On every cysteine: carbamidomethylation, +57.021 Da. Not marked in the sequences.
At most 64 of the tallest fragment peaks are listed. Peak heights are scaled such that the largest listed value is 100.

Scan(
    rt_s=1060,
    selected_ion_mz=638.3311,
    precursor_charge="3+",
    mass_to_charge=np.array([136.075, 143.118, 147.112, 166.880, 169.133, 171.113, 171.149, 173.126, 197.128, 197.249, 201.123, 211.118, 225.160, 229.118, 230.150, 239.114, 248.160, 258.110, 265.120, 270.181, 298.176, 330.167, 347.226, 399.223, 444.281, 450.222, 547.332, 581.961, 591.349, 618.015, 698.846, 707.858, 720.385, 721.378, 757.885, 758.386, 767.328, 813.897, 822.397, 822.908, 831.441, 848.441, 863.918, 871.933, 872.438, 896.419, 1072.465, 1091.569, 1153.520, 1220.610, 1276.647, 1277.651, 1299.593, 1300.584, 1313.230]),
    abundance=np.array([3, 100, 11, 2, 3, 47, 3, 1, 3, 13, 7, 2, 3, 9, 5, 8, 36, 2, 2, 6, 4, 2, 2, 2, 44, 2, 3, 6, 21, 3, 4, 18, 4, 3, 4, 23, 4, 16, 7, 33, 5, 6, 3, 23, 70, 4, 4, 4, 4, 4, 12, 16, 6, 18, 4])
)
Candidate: AVVETHGQDKQEFPVTK
P(correct): 0.99
Also possible: none
Modifications: none; Theoretical neutral mass: 1911.9690 Da; Intensity explained: 63%; Protein: Protein-serine/threonine kinase (SMACR_06751, A0A8S8ZSG7); Position in protein: 317-333; Species: Sordaria macrospora; Measured neutral mass: 1911.971 Da; Residues whose order the peaks leave open: A1-V2, T5-H6, G7-Q8, D9-K10
Fragment matches: 143.12 a2, 147.11 y1, 169.13 int. PV-CO, 171.11 b2, 197.13 int. PV, 201.12 int. VT, 211.12 int. TH-CO, 229.12 int. VE, 230.15 y2-H2O, 239.11 int. TH, 248.16 y2, 270.18 b3, 298.18 int. PVT, 330.17 int. VET, 347.23 y3, 399.22 b4, 444.28 y4, 591.35 y5, 698.85 y12-NH3^2, 720.39 y6, 757.89 y13^2, 813.90 y14-NH3^2, 822.40 b8, 848.44 y7, 871.93 y15^2, 1091.57 y9, 1276.65 y11, 1277.65 y11 13C

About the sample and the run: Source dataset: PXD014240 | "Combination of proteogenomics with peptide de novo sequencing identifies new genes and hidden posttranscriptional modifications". Sample from Sordaria macrospora. The sample: strain: R19027 (wild type); genotype: wild type; genome: PRJNA391581; material: mycelium; time: 7 days; medium: BMM liquid medium; method: trypsin digestion, pH 8. Cleaved with trypsin.